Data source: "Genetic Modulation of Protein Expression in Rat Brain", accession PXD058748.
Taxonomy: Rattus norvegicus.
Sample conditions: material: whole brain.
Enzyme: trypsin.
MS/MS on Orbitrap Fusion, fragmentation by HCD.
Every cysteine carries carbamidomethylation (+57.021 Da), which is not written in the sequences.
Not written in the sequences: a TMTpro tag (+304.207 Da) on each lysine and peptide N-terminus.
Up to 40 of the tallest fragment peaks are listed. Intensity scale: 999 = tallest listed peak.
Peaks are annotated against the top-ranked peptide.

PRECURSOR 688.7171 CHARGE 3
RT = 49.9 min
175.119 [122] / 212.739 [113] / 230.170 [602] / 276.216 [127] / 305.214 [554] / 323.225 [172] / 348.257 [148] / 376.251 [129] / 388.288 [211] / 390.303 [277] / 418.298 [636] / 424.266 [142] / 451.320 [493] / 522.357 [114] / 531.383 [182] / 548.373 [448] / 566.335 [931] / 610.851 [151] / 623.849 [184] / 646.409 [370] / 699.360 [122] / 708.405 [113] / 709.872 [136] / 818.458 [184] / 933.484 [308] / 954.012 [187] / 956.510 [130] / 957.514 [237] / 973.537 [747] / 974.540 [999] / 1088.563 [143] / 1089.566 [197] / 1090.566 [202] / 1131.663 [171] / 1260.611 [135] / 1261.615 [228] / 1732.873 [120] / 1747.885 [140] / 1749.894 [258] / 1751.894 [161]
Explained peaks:
ion	m/z
y1 +K	451.320
y2 +P	548.373
y3 +C	708.405
y7	1131.663
y7 2+	566.335
y8 2+ +D	623.849
y10 2+ +GD	709.872
b1 +L	418.298
b2 +L	531.383
b3 +D	646.409
b5 +GD	818.458
b6 +D	933.484
a1	390.303
int GPLR	424.266
cleaved tag	305.214
Match: LLDGDDGPLRCPK
Reliability: 0.99
Modifications: only the fixed ones
Precursor error: -1.7 ppm
Source protein: Copine-6 (Cpne6, A6KH05)
Position in protein: 481-493
Protein's organism: Rattus norvegicus
Measured neutral mass: 2063.129 Da